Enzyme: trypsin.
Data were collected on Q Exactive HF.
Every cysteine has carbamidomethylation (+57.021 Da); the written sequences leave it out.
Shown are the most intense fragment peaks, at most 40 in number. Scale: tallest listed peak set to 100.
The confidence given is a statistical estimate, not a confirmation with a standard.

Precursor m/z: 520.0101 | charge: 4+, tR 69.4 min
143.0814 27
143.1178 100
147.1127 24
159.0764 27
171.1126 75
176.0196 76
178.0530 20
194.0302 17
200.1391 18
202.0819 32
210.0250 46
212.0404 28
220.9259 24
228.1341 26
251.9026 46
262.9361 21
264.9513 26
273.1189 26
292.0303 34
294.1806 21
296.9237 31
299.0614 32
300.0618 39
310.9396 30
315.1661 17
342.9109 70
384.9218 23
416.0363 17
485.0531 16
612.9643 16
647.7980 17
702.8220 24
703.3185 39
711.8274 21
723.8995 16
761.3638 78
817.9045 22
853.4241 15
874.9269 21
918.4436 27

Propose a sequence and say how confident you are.
VAASNIVQMKDDHDKMFK (0.99)

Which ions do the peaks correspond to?
143.1178 (a2+), 147.1127 (y1+), 171.1126 (b2+), 273.1189 (internal ASN), 294.1806 (y2+), 315.1661 (internal SNI), 647.7980 (y10++), 702.8220 (y11-H2O++), 703.3185 (y11-NH3++), 711.8274 (y11++), 761.3638 (y12++), 817.9045 (y13++), 874.9269 (y14++), 918.4436 (y15++)

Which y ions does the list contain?
y1, y2, y10, y11, y12, y13, y14 and y15.